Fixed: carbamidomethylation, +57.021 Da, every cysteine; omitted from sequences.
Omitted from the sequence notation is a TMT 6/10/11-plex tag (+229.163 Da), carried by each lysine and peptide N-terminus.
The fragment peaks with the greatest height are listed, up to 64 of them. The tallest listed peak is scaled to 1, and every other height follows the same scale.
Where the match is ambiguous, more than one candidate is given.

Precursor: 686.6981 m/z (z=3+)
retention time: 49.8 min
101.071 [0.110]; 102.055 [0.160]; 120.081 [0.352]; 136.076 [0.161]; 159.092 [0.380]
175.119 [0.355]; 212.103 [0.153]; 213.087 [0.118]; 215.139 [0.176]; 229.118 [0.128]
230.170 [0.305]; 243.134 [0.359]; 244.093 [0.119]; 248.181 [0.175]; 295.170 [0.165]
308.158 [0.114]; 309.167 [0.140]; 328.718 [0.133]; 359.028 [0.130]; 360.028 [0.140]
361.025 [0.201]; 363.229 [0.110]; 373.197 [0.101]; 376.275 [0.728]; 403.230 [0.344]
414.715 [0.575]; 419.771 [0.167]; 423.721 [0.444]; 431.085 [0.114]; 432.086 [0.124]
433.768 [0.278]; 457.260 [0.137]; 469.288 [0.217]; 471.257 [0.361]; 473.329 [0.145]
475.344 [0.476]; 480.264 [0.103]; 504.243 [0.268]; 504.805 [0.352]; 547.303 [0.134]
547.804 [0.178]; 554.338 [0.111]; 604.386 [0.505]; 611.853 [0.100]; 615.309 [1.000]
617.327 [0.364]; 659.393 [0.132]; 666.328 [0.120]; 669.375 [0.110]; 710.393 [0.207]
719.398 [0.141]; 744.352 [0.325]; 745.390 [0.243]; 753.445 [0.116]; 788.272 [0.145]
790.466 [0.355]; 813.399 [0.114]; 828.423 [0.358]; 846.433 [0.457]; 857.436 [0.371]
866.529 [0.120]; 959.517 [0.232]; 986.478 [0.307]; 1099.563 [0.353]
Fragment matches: 175.119 (y1 +R), 403.230 (y3 +VE), 615.309 (y5 +PD), 308.158 (y5++), 744.352 (y6 +E), 857.436 (y7 +L), 986.478 (y8 +E), 1099.563 (y9 +L), 504.243 (b2 +NC), 617.327 (b3 +I), 745.390 (b4 +Q), 846.433 (b5 +T), 959.517 (b6 +I), 828.423 (b5-H2O), 101.071 (Q immonium), 102.055 (E immonium), 230.170 (whole tag)
Sequences that fit:
1) NCIQTILELEPDVER (prob. 99%)
Modified residues: only the fixed ones
Calculated monoisotopic mass: 2057.0666 Da
Mass error: +2.9 ppm
Intensity explained: 36%
Bond coverage: 11 of 14
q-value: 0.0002
Protein: Uncharacterized protein (DQK91_06890, A0A6P1ZMG1)
Taxon: Oceanidesulfovibrio marinus
Neutral mass: 2057.072 Da

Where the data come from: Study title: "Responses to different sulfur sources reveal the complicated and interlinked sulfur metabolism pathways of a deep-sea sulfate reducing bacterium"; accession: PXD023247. The sample derives from Oceanidesulfovibrio marinus. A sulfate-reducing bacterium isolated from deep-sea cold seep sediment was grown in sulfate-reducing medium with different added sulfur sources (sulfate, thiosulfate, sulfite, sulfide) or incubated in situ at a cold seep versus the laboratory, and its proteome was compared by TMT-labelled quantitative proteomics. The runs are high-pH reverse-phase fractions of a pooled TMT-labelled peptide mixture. Experimental condition: run type: fraction series; strain: CS1; material: cells. Cleavage enzyme: trypsin. MS/MS on Q Exactive Plus, fragmentation by HCD.